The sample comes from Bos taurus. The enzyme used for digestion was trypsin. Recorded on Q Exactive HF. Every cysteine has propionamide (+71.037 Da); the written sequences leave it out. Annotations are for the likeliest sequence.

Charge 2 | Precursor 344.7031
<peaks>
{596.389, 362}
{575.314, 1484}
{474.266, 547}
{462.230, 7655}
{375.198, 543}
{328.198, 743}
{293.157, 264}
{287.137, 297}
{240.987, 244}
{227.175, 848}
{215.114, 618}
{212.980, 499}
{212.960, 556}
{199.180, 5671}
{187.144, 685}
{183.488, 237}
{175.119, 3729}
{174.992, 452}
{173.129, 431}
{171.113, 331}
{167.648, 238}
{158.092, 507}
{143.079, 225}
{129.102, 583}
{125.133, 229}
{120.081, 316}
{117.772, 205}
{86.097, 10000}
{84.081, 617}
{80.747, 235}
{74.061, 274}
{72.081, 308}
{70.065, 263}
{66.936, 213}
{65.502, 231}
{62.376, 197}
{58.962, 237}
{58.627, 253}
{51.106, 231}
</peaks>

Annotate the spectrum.
* 84.08 = immonium K-NH3
* 86.10 = immonium L/I
* 129.10 = y1-H2O
* 199.18 = a2
* 227.18 = b2
* 375.20 = y4
* 462.23 = y5
* 575.31 = y6

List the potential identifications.
IISGGNK
How sure: probable, 90%

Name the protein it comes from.
Retinal-specific phospholipid-transporting ATPase ABCA4 (ABCA4, F1MWM0), residues 1926 to 1932.

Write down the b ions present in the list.
b2.